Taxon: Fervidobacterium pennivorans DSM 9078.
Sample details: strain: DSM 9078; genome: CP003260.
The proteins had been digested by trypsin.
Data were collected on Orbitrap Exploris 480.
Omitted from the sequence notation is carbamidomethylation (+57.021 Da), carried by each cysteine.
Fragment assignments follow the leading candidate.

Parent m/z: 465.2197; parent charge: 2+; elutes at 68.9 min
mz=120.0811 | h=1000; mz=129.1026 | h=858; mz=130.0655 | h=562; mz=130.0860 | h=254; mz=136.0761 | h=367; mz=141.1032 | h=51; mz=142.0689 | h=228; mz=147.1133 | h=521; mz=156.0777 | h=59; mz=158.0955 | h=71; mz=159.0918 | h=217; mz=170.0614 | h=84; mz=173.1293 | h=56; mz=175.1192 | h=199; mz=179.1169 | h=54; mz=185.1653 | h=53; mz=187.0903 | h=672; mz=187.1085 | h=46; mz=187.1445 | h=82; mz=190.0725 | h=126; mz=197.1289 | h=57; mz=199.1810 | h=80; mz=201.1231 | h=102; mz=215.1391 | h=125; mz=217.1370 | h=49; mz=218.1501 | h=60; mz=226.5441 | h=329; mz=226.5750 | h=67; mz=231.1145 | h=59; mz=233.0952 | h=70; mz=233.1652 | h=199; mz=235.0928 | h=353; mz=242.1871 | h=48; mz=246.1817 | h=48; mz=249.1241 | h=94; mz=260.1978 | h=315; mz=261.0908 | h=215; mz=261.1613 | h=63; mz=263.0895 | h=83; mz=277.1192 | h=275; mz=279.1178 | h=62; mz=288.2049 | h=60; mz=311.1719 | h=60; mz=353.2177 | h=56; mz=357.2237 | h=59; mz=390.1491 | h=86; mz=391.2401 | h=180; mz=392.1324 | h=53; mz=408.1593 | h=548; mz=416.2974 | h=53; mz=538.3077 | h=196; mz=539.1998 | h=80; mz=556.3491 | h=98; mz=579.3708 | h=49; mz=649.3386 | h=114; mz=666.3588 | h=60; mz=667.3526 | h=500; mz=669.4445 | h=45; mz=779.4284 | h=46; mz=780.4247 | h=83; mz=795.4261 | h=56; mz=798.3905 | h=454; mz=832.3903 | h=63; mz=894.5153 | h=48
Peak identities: 120.0811: immonium F, 129.1026: y1-H2O, 130.0860: y1-NH3, 147.1133: y1, 235.0928: a2, 242.1871: y2-H2O, 260.1978: y2, 263.0895: b2, 390.1491: internal MEF-H2O, 391.2401: y3, 392.1324: b3, 408.1593: internal MEF, 538.3077: y4, 539.1998: b4, 649.3386: y5-H2O, 667.3526: y5, 798.3905: y6
Rank 1: MMEFMLK
Estimated confidence: very strong, 99%
Mods: none
Theoretical neutral mass: 928.4221 Da
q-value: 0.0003
Source protein: Aspartate 1-decarboxylase (panD, H9UDJ1)
Stretches of unproven order: none